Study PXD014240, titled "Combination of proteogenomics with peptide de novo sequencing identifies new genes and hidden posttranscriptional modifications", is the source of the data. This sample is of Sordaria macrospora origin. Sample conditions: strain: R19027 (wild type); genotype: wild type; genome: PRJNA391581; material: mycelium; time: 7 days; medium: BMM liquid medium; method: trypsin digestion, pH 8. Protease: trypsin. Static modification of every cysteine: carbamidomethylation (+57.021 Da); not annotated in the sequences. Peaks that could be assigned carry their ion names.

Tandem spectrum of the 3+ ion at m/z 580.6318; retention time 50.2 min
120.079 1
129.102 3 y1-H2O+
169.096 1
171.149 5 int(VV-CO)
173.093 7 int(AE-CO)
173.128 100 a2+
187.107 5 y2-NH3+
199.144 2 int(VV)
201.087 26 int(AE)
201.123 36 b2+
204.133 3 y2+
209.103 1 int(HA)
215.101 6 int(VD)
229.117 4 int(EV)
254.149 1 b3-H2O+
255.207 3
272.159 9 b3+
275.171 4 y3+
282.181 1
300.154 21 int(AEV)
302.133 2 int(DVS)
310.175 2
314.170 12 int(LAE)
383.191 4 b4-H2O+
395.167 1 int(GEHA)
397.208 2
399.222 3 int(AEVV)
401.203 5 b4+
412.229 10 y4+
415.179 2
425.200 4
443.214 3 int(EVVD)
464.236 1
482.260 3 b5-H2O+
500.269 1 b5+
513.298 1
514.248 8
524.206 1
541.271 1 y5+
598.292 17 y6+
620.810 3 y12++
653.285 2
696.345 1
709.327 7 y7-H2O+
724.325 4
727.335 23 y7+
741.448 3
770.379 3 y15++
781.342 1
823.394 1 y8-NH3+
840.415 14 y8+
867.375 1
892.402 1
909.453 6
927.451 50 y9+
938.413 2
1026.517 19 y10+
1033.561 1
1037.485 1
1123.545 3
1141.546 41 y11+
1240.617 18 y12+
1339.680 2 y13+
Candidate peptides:
1. SLAEVVDVSIEGEHAGK | confident
PTMs: none; Elemental formula: C74H122N20O28; Calculated mass: 1738.8737 Da; Precursor error: -0.1 ppm; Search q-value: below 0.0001; Species: Sordaria macrospora; Precursor neutral mass: 1738.874 Da